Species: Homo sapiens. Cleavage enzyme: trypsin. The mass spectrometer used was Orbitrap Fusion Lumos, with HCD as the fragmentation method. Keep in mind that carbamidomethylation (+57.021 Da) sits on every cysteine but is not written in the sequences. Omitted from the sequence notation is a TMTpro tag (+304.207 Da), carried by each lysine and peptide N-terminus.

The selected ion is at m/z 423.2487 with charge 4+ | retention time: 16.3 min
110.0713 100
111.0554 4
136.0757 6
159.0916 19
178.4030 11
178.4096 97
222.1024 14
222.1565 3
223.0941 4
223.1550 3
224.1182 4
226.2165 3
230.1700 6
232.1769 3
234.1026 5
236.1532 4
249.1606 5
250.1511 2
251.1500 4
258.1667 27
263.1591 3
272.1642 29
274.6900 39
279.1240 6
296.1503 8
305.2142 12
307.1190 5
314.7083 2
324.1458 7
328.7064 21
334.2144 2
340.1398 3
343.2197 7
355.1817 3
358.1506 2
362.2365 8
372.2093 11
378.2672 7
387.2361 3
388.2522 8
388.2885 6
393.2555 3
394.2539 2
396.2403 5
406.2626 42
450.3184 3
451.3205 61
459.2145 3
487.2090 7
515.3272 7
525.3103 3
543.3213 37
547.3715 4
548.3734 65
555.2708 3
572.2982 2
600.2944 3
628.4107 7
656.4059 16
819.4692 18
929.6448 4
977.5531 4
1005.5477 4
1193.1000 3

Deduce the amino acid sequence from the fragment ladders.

The 4+ precursor at m/z 423.2487 corresponds to a neutral mass of 1688.966 Da.

b series read N-terminus first; origin at a proton (1.007):
b1 406.2626: +405.2553 = T with the terminal +304.21
b2 543.3213: +137.0587 = H
b3 656.4059: +113.0846 = L/I
b4 819.4692: +163.0633 = Y
b5 1005.5477: +186.0785 = W
Remainder from the last b ion to MH+ minus water: 666.41 = a gap, left open

Partial sequence: THLYW<666.41>. L stands for leucine or isoleucine, which have the same mass.

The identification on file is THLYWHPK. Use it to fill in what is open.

The gap of 666.41 is HPK[TMTpro], calculated 666.414.
Peptide mass: 1688.965 Da (calculated).

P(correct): 0.99
Labelled peaks: imm H 110.0713, y2 548.3734, y1 451.3205, b1 406.2626, y2^2+ 274.6900, b2 543.3213, b2^2+ 272.1642, b3^2+ 328.7064, imm W 159.0916, b4 819.4692, b3 656.4059, intact tag 305.2142, internal WH-28 296.1503, y3^2+ 343.2197, internal WH 324.1458, a3 628.4107, internal YWH 487.2090, a1 378.2672, a2 515.3272, imm Y 136.0757, internal HL 251.1500, a5 977.5531, b5 1005.5477, internal HLYW 600.2944, internal HL-28 223.1550, b2-18^2+ 263.1591, b2-18 525.3103